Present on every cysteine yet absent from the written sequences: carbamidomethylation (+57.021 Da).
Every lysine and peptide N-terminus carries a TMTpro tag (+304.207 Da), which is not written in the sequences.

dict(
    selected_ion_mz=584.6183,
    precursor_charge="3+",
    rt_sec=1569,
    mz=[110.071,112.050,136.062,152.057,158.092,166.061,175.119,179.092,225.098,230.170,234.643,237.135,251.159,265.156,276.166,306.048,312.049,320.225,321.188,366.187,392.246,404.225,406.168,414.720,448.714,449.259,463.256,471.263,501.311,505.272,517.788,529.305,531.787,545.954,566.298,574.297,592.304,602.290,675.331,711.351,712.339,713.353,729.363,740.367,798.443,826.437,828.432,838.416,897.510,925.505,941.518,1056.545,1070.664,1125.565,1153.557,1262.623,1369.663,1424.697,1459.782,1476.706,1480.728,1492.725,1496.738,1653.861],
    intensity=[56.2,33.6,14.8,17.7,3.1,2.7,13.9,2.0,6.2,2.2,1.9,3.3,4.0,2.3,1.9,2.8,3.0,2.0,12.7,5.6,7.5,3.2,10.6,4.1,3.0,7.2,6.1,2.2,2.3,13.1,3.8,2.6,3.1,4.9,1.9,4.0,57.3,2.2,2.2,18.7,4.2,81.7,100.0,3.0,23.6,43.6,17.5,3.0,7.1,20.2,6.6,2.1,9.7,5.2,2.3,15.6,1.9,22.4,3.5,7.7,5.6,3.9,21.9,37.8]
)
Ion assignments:
110.071 immonium H
158.092 y1-NH3
175.119 y1
225.098 int. HS
237.135 int. VH
265.156 b2^2
276.166 y2
392.246 b1
404.225 y3
406.168 b4^2
414.720 y7^2
463.256 b6-H3PO4^2
471.263 y8^2
501.311 a2
505.272 y4
529.305 b2
531.787 b7-H3PO4^2
574.297 y5-H2O
592.304 y5
711.351 y6-H2O
712.339 y6-NH3
713.353 b4-H3PO4
729.363 y6
826.437 b5-H3PO4
828.432 y7
925.505 b6-H3PO4
941.518 y8
1056.545 y9
1125.565 y10-H3PO4
1262.623 y11-H3PO4
Candidates, best first:
#1 SHS(+79.97)DLVHSTQTR - 0.99
Modifications: phosphorylation on S3
Elemental formula: C63[13C]7H116N21[15N]2O27P
Error: +0.4 ppm
Share of listed intensity explained: 65%
Cleavages seen: 11 of 11
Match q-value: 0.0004
Neutral mass: 1750.833 Da
Residues whose order the peaks leave open: none

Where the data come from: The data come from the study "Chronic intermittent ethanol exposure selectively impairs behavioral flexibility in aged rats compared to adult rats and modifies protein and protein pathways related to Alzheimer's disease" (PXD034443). Organism of origin: Rattus norvegicus. Protease: trypsin. The instrument in this experiment was Q Exactive HF.